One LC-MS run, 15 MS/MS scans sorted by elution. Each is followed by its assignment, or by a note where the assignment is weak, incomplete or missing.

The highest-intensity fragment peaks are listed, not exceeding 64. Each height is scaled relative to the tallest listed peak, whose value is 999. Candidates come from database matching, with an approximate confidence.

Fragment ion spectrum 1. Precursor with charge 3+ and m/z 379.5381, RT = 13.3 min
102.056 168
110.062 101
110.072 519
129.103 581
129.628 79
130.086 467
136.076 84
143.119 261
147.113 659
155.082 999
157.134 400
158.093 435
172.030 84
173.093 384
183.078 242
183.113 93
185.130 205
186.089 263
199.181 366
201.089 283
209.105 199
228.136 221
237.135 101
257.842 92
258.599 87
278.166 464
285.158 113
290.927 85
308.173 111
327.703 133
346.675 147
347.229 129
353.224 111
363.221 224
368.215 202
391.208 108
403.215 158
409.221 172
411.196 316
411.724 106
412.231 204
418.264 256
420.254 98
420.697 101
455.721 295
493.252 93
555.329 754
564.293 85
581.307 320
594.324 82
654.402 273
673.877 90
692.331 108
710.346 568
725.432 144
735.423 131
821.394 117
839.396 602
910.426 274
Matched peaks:
147.11 → y1
839.40 → y6
129.10 → y1-H2O
710.35 → y5
130.09 → y1-NH3
199.18 → a2
581.31 → y4
411.20 → y6-H2O^2
455.72 → y7^2
910.43 → y7
102.06 → immonium E
346.68 → y5-H2O^2
821.39 → y6-H2O
692.33 → y5-H2O
136.08 → immonium Y
Putative peptide: ILAEEYRDK
Posterior probability: 0.99
Mods: none

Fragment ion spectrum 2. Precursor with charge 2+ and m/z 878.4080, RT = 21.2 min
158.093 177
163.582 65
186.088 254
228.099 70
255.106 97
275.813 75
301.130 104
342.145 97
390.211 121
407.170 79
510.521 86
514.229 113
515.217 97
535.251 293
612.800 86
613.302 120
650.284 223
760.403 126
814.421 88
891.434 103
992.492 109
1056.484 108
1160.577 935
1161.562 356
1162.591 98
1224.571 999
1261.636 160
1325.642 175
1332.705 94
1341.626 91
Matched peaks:
1224.57 → y11
1160.58 → y11-CH4SO
186.09 → b2
158.09 → a2
1325.64 → y12
390.21 → y3
613.30 → y11^2 M+1
514.23 → b6-H2O
992.49 → y9-CH4SO
1056.48 → y9
891.43 → y8-CH4SO
255.11 → b3-H2O
342.15 → b4-H2O
515.22 → b6-NH3
612.80 → y11^2
Putative peptide: NASSATPATM[+15.9949]TSMVSQR
Posterior probability: 0.60
Also possible: NASSATPATMTSM[+15.9949]VSQR (confidence 0.30)

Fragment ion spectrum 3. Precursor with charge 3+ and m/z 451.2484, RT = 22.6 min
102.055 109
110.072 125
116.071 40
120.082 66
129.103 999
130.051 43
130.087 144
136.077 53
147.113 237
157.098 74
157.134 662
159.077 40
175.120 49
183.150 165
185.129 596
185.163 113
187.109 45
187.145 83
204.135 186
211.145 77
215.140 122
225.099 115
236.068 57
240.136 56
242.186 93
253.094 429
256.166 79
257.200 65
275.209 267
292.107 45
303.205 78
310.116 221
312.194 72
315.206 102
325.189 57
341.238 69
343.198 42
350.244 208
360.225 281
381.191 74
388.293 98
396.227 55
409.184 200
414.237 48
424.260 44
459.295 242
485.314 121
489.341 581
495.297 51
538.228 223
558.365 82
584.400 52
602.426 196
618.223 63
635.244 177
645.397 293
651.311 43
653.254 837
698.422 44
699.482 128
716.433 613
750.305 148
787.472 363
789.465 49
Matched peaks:
129.10 → y1-H2O
653.25 → b6
489.34 → y4
253.09 → b2
275.21 → y2
147.11 → y1
538.23 → b5
310.12 → b3
350.24 → y6^2
409.18 → b4
602.43 → y5
635.24 → b6-H2O
750.31 → b7
130.09 → y1-NH3
699.48 → y6
110.07 → immonium H
225.10 → a2
102.06 → immonium E
388.29 → y3
381.19 → a4
312.19 → internal-PLT
341.24 → y6-H2O^2
257.20 → y2-H2O
292.11 → b3-H2O
Putative peptide: DHGVEDPLTLKK
Posterior probability: 0.99
Mods: none

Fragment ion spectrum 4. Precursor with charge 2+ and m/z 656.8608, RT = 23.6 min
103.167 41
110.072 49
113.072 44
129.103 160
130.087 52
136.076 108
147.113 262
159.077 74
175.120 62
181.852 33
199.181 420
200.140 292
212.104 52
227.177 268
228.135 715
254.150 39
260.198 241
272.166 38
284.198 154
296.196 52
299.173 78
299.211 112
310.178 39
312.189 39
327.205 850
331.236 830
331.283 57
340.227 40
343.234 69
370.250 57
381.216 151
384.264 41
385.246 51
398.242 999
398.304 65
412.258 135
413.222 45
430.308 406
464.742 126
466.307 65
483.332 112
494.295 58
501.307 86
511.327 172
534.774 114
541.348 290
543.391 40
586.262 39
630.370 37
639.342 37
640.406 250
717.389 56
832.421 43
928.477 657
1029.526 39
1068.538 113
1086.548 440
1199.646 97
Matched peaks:
928.48 → y9
1086.55 → y11
199.18 → a2
227.18 → b2
147.11 → y1
129.10 → y1-H2O
284.20 → b3
412.26 → y4-H2O
464.74 → y9^2
534.77 → y11-H2O^2
1068.54 → y11-H2O
501.31 → y5
343.23 → y3
130.09 → y1-NH3
385.25 → b4
1029.53 → y10
Putative peptide: ILGTPNSEASPVK
Posterior probability: 0.99
Mods: none

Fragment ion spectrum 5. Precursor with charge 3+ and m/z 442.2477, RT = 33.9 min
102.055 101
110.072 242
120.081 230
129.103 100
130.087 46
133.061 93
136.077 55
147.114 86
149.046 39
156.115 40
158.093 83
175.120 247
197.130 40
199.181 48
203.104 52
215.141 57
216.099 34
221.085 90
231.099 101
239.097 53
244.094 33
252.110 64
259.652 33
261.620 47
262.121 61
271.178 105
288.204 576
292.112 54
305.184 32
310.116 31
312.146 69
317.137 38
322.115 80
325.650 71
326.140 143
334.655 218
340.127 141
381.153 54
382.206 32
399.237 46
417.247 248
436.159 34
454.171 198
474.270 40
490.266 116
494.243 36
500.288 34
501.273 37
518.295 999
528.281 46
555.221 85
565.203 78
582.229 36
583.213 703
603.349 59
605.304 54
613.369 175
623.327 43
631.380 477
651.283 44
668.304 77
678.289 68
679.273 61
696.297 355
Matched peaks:
110.07 → immonium H
490.27 → y6
129.10 → y1-H2O
147.11 → y1
603.35 → y7
605.30 → b6-H2O
130.09 → y1-NH3
305.18 → y3
310.12 → b3
Putative peptide: GHDIVTVIGGATGK
Posterior probability: 0.90
Mods: none

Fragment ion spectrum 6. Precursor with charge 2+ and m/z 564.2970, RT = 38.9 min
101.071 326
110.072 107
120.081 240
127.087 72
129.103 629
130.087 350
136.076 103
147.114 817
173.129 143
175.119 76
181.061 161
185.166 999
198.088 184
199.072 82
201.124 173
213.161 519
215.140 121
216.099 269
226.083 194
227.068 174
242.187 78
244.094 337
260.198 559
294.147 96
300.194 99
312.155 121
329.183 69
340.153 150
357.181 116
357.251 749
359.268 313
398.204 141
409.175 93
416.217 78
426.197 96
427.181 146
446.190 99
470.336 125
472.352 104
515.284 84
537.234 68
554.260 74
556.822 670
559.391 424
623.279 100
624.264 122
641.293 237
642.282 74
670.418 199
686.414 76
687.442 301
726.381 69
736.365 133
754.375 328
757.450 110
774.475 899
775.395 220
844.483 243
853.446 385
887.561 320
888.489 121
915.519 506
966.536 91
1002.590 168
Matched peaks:
147.11 → y1
129.10 → y1-H2O
260.20 → y2
130.09 → y1-NH3
120.08 → immonium F
242.19 → y2-H2O
Putative peptide: TGFM[+15.9949]NLSTLK
Posterior probability: 0.60
Also possible: something else (confidence 0.40)
Probable second peptide in the scan: VLAGTTDIPLK (2+, m/z 564.34): b2 213.16, y3 357.25, y4 470.34, y8 844.48, y9 915.52

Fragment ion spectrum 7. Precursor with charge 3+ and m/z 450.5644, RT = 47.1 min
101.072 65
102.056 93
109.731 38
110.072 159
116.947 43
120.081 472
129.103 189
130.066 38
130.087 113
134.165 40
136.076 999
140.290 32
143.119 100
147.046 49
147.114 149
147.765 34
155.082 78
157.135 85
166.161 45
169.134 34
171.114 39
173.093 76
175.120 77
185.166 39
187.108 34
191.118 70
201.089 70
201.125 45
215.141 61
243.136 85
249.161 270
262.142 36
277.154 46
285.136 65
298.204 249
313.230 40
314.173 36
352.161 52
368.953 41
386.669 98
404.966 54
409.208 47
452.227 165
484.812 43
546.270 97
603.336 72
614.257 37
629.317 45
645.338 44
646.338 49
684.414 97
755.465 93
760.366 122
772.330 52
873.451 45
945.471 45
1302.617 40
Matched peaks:
136.08 → immonium Y
120.08 → immonium F
249.16 → a2
129.10 → y1-H2O
110.07 → immonium H
147.11 → y1
760.37 → y6
130.09 → y1-NH3
546.27 → y4
102.06 → immonium E
243.14 → internal-LE
173.09 → internal-EA-CO
201.09 → internal-EA
285.14 → internal-HF
215.14 → internal-LE-CO
352.16 → internal-DVH
409.21 → y3
277.15 → b2
873.45 → y7
645.34 → y5
314.17 → internal-LEA
262.14 → y2
Putative peptide: YLEAIDVHFDK
Posterior probability: 0.99
Mods: none

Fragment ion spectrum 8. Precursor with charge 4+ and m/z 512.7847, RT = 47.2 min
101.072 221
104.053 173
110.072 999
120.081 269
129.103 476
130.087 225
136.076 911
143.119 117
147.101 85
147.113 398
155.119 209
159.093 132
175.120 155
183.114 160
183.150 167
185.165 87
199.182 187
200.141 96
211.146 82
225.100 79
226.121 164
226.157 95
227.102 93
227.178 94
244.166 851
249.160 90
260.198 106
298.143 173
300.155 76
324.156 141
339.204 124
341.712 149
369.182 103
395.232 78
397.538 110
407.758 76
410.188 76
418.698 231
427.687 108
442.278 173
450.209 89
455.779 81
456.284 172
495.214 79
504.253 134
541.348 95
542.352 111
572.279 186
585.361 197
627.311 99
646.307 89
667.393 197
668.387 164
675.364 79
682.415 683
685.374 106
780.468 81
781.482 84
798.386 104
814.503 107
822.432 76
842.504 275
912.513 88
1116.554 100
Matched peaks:
110.07 → immonium H
136.08 → immonium Y
682.42 → y6
129.10 → y1-H2O
147.11 → y1
130.09 → y1-NH3
101.07 → immonium Q
585.36 → y5
104.05 → immonium M
226.12 → b2-H2O
341.71 → y6^2
324.16 → internal-PPE
260.20 → y2
1116.55 → b9
627.31 → b10^2
227.10 → b2-NH3
450.21 → b7-NH3^2
Putative peptide: KDHMYLQLSHLPPEVLK
Posterior probability: 0.90
Mods: none

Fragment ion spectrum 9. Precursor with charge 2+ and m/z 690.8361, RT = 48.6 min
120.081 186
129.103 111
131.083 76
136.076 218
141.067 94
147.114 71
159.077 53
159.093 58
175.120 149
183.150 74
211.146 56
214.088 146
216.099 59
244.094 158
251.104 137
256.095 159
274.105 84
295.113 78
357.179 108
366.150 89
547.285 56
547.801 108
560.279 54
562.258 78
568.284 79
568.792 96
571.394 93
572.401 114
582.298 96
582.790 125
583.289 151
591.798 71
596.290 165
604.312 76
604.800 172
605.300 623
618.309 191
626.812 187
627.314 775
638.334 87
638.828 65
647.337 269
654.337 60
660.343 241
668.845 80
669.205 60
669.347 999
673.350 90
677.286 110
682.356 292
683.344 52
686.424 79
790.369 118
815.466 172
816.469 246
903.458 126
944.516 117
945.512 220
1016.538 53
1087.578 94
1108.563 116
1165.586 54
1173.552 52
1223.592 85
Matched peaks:
136.08 → immonium Y
815.47 → y7
256.10 → b3-H2O
175.12 → y1
944.52 → y8
141.07 → b2-H2O
571.39 → y5
274.11 → b3
686.42 → y6
131.08 → a2
159.08 → b2
Putative peptide: GTDYEEDLAIVR
Posterior probability: 0.90
Mods: none

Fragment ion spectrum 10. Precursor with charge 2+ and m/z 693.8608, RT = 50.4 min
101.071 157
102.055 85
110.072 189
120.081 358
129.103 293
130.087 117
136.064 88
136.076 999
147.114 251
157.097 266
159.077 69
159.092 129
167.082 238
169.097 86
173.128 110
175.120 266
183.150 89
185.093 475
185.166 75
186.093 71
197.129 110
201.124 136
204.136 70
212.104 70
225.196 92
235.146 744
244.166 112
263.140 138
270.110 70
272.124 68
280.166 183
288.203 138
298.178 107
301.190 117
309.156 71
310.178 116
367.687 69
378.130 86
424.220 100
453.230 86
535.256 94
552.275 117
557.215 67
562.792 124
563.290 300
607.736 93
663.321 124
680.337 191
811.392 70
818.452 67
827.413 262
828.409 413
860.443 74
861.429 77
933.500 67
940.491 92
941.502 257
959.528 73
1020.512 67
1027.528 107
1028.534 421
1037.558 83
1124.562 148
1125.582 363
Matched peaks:
136.08 → immonium Y
235.15 → a2
120.08 → immonium F
129.10 → y1-H2O
827.41 → y6
147.11 → y1
680.34 → y5
280.17 → internal-PSI-H2O
101.07 → immonium Q
1124.56 → y9
263.14 → b2
663.32 → y5-NH3
562.79 → y9^2
130.09 → y1-NH3
552.28 → y4
310.18 → y2
1027.53 → y8
298.18 → internal-PSI
424.22 → y3
535.26 → y4-NH3
940.49 → y7
Putative peptide: YVPSIFQQNYK
Posterior probability: 0.99
Mods: none

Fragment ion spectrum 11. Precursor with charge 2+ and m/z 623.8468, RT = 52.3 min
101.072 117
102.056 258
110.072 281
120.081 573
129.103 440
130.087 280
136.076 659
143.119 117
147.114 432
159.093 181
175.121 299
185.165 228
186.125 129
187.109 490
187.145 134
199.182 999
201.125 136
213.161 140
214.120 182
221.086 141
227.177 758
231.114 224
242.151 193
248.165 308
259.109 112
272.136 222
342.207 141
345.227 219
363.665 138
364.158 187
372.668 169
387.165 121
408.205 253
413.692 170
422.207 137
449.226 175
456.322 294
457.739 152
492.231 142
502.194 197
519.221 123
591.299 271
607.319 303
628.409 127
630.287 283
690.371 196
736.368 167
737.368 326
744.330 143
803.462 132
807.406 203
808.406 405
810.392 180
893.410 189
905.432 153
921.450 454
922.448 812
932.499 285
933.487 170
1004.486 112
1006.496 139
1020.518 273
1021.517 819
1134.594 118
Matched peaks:
199.18 → a2
227.18 → b2
120.08 → immonium F
921.45 → y8
607.32 → y5
175.12 → y1
1020.52 → y9
102.06 → immonium E
345.23 → y3
807.41 → y7
736.37 → y6
Putative peptide: LLVNAEFDVAR
Posterior probability: 0.99
Mods: none
Probable second peptide in the scan: NVVEIVVEDTK (2+, m/z 622.84): y1 147.11, b2 214.12, y2 248.17, y4 492.23, y5 591.30, y6 690.37, y7 803.46, y8 932.50

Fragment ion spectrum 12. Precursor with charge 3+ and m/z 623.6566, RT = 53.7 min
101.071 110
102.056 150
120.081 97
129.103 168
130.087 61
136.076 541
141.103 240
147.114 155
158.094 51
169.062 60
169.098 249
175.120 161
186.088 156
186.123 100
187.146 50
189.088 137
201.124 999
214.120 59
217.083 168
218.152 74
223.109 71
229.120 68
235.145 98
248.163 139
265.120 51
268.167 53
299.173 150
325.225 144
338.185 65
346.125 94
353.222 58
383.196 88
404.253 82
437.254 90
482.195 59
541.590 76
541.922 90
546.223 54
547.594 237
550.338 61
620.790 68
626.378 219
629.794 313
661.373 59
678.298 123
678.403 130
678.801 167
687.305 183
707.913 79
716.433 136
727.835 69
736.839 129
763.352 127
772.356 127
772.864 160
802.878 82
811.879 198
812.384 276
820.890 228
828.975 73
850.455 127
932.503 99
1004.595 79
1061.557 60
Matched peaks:
201.12 → y2-NH3
136.08 → immonium Y
129.10 → y1-H2O
186.09 → b2
147.11 → y1
102.06 → immonium E
716.43 → y7
101.07 → immonium Q
932.50 → y9
120.08 → immonium F
346.13 → internal-ESE
404.25 → y4
218.15 → y2
130.09 → y1-NH3
169.06 → b2-NH3
1061.56 → y10
158.09 → a2
Putative peptide: GQQFALYESEAQLSVAK
Posterior probability: 0.90
Mods: none

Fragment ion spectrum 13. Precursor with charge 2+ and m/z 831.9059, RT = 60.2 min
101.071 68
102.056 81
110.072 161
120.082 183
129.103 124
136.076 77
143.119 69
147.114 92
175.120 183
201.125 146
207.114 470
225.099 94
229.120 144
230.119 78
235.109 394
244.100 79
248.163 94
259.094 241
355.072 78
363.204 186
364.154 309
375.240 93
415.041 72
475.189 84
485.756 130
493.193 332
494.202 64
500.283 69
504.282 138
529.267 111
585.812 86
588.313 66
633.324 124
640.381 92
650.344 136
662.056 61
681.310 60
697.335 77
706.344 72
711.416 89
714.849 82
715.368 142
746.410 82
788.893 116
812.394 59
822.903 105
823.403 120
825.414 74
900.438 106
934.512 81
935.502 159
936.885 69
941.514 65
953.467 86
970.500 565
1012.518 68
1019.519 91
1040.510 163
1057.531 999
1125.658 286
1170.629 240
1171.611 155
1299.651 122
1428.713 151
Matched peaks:
1057.53 → y9
970.50 → y8
207.11 → a2
235.11 → b2
493.19 → b4
364.15 → b3
259.09 → internal-EE
1170.63 → y10
120.08 → immonium F
175.12 → y1
1040.51 → y9-NH3
110.07 → immonium H
1428.71 → y12
201.13 → internal-IS
504.28 → y4
650.34 → y11^2
485.76 → y8^2
633.32 → y5
1299.65 → y11
823.40 → precursor-NH3^2
529.27 → y9^2
822.90 → precursor-H2O^2
225.10 → internal-SH
375.24 → y3
585.81 → y10^2
953.47 → y8-NH3
475.19 → b4-H2O
714.85 → y12^2
746.41 → y6
102.06 → immonium E
706.34 → y12-NH3^2
Putative peptide: SFEEISHSLEESLR
Posterior probability: 0.99
Mods: none

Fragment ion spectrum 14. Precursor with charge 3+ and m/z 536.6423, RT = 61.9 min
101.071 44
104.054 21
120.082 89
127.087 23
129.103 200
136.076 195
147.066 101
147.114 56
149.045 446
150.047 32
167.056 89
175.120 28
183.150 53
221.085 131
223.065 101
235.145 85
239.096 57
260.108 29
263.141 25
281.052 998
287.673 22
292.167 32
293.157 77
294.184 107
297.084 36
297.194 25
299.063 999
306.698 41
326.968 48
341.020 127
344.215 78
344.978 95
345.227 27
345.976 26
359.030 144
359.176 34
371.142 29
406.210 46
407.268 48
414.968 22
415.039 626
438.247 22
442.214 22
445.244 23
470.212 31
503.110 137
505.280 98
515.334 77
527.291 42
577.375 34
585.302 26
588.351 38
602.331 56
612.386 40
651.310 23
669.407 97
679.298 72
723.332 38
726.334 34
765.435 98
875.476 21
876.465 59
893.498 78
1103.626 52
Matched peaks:
129.10 → y1-H2O
136.08 → immonium Y
294.18 → y2
765.44 → y7
505.28 → b4
120.08 → immonium F
235.15 → a2
893.50 → y8
293.16 → b5-NH3^2
876.47 → y8-NH3
147.11 → y1
602.33 → b5
1103.63 → y10
407.27 → y3
101.07 → immonium Q
577.38 → y5
585.30 → b5-NH3
263.14 → b2
104.05 → immonium M
Putative peptide: VYKNPIQGMAVIFK
Posterior probability: 0.99
Mods: none

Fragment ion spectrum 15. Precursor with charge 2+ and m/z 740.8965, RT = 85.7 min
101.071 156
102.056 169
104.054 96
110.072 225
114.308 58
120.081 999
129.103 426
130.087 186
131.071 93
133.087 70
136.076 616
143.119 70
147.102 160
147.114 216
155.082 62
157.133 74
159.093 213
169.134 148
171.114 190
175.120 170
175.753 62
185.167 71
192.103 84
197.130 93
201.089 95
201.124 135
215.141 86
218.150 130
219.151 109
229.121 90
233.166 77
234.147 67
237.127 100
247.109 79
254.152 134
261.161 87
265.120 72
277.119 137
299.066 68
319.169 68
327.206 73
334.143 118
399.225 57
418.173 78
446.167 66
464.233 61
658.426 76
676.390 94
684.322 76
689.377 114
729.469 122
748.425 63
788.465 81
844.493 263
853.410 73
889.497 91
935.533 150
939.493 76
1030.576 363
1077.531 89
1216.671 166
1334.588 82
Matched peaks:
136.08 → immonium Y
1030.58 → y9
844.49 → y8
159.09 → immonium W
175.12 → y1
1216.67 → y11
729.47 → y7
334.14 → b3-H2O
237.13 → a2
247.11 → b2-H2O
658.43 → y6
265.12 → b2
399.23 → internal-DALV
Putative peptide: YTSVWDALVTIGR
Posterior probability: 0.99
Mods: none

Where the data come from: The sample was obtained from Saccharomyces cerevisiae. Digested with trypsin. Fragmentation technique: HCD.